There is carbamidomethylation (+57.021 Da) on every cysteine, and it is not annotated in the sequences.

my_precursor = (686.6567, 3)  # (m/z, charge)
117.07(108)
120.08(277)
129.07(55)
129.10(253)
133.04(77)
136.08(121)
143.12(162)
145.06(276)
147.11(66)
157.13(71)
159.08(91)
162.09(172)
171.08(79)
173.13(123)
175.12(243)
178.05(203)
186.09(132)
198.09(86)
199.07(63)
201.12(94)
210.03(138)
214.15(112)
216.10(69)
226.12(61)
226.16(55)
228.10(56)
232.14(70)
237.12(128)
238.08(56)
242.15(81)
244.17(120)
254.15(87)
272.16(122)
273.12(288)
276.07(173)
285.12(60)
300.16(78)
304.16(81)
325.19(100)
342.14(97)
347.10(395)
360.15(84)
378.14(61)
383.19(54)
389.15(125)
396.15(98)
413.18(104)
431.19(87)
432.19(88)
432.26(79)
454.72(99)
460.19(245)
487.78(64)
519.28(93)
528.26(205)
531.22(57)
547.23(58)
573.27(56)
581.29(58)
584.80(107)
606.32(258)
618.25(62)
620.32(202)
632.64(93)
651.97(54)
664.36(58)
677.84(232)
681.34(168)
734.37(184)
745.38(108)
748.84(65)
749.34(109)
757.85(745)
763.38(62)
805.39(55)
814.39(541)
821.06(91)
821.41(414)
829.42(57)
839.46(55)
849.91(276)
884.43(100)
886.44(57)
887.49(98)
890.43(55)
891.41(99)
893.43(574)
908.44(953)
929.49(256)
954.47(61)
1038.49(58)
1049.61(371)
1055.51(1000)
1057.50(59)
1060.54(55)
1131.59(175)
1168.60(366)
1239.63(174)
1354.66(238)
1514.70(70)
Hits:
- SGQSALCDALFSSQSSKER	near certain, 99%
Chemical formula: C83H136N26O33S
Theoretical neutral mass: 2056.9484 Da
Precursor error: -0.1 ppm
Intensity explained: 69%
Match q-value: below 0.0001
Observed mass: 2056.948 Da
Residues the ladder does not order: S1-G2
Fragment assignments:
1055.51: y9
908.44: y8
757.85: y13++
893.43: y16++
814.39: y14++
821.41: y7
347.10: CDA internal
1168.60: y10
273.12: b3
120.08: immonium F
145.06: b2
849.91: y15++
606.32: y5
460.19: ALCD internal
175.12: y1
1354.66: y12
677.84: y12++
528.26: y9++
620.32: y11++
734.37: y6
1239.63: y11
276.07: CD internal
186.09: GQ internal
389.15: LCD internal
272.16: SAL internal
749.34: y13-NH3++
117.07: a2
584.80: y10++
413.18: b5-H2O
884.43: y16-H2O++
891.41: y8-NH3
454.72: y8++
342.14: b4-H2O
519.28: y4
159.08: SA internal
432.19: SALC internal
254.15: SAL-H2O internal
431.19: b5
198.09: QS-H2O internal
360.15: b4
304.16: y2
432.26: y3
300.16: DAL internal
133.04: immonium C(cam)
1514.70: y13
216.10: QS internal
748.84: y13-H2O++
1038.49: y9-NH3
805.39: y14-H2O++
890.43: y8-H2O

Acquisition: Sampled organism(s): Mus musculus. Sample conditions: material: keratinocytes; genotype: Cre-inducible TurboID-MAP3K1 transgenic. The proteins underwent trypsin digestion. The mass spectrometer used was Orbitrap Eclipse, with HCD as the fragmentation method.